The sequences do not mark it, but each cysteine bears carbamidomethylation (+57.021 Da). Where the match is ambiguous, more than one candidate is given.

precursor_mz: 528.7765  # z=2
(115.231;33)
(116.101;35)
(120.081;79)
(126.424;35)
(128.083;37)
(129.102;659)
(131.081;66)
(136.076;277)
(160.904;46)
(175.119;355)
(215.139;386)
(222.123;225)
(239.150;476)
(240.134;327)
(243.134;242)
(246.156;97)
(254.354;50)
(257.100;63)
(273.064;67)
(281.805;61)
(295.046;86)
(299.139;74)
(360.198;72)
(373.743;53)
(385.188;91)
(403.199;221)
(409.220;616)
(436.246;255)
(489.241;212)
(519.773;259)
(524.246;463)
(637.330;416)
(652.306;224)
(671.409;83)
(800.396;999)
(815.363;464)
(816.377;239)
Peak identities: {"y1 +R": 175.119, "y2 +A": 246.156, "y3 +Y": 409.220, "y4 +D": 524.246, "y5 +L": 637.330, "y6 +Y": 800.396, "b2-H2O": 239.150, "b2-NH3": 240.134, "b3-NH3": 403.199, "parent-H2O++": 519.773, "imm Y": 136.076}
Match: QKYLDYAR (secure, 99%)
Monoisotopic mass: 1055.5400 Da
Error: -1.5 ppm
Species: Homo sapiens
Neutral mass: 1055.538 Da

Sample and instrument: The sample is from Homo sapiens. Cleaved with trypsin. Fragmentation | HCD.